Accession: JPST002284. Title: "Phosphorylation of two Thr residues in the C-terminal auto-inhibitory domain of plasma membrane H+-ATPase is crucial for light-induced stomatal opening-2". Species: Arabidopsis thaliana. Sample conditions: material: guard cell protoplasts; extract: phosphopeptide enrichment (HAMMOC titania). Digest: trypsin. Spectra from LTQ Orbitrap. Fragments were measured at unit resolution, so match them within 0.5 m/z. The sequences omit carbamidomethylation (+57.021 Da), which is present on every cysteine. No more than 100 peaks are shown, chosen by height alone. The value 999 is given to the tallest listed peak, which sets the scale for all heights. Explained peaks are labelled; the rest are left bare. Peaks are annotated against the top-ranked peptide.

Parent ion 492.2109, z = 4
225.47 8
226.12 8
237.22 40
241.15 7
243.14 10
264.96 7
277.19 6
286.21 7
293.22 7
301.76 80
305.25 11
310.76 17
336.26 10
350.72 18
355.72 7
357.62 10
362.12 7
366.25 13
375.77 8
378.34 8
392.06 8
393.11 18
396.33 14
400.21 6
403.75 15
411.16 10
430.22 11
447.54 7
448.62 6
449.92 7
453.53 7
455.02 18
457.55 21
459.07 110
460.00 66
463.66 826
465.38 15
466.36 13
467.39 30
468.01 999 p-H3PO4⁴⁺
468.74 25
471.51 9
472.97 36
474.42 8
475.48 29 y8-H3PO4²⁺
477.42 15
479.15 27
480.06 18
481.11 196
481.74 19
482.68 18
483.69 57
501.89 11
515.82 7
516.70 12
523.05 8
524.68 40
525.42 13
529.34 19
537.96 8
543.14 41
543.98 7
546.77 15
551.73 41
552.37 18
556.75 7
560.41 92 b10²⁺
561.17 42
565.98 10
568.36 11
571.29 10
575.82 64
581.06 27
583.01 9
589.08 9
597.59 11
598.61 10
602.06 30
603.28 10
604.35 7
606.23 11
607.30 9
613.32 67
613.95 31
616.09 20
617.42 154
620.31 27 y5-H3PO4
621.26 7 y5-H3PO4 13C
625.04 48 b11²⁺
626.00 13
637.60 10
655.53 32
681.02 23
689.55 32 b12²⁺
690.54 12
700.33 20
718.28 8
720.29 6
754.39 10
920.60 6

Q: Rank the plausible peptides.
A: KISAEKDFEAEEES[+79.9663]HH [0.99]

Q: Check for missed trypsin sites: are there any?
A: The chain stayed uncut after K1 and K6, which makes 2.

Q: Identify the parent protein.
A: Guard cell S-type anion channel SLAC1 (SLAC1, Q9LD83), residues 541 to 556 (not unique: other genes encoding it, 2).

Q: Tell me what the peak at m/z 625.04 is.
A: The ion at m/z 625.04 is b11²⁺, corresponding to the first 11 residues (KISAEKDFEAE), charge 2+.